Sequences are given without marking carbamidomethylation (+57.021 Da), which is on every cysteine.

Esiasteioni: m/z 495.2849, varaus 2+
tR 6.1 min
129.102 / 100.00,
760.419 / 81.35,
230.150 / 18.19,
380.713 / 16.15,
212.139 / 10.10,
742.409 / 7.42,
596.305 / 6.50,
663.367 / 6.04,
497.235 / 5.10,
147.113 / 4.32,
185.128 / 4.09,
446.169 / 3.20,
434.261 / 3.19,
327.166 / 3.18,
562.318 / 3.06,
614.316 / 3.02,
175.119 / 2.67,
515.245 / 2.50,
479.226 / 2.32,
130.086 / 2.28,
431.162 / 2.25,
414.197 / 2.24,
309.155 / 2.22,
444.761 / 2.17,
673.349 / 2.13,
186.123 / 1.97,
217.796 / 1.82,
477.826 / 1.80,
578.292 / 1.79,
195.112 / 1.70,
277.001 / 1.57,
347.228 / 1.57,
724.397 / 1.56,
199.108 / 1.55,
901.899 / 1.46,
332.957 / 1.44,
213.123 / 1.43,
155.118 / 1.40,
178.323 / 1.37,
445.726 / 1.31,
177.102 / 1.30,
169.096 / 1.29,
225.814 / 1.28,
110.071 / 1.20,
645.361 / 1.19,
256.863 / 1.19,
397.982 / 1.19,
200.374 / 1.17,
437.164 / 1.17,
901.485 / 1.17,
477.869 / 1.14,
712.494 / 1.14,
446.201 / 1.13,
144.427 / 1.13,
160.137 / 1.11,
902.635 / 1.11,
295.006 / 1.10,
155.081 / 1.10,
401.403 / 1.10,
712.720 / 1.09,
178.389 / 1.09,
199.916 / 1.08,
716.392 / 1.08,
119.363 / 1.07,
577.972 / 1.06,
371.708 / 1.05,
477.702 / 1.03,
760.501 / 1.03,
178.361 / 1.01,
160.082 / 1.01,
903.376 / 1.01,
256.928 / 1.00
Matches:
1. TKPTQSTVK, secure, 99%
Modified residues: none
Calculated mass: 988.5553 Da
Share of listed intensity explained: 77%
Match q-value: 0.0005
Organism: Phaffia rhodozyma
Residues whose order the peaks leave open: T7-V8
Peaks accounted for:
m/z 129.10: y1-H2O+
m/z 130.09: y1-NH3+
m/z 147.11: y1+
m/z 199.11: internal PT
m/z 212.14: b2-H2O+
m/z 213.12: b2-NH3+
m/z 230.15: b2+
m/z 309.16: internal PTQ-H2O
m/z 327.17: internal PTQ
m/z 347.23: y3+
m/z 371.71: y7-H2O++
m/z 380.71: y7++
m/z 414.20: internal PTQS
m/z 434.26: y4+
m/z 444.76: y8++
m/z 515.25: internal PTQST
m/z 562.32: y5+
m/z 614.32: internal PTQSTV
m/z 645.36: y6-H2O+
m/z 663.37: y6+
m/z 742.41: y7-H2O+
m/z 760.42: y7+

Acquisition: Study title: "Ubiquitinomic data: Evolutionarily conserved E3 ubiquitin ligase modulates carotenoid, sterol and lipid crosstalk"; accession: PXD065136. Derived from Phaffia rhodozyma. Sample conditions: strain: CBS 6938; material: cells; time: 12 h culture; extract: K-ε-GG ubiquitin remnant peptide enrichment. Protein cleavage by trypsin. Note that the data were acquired on Q Exactive HF-X with HCD fragmentation.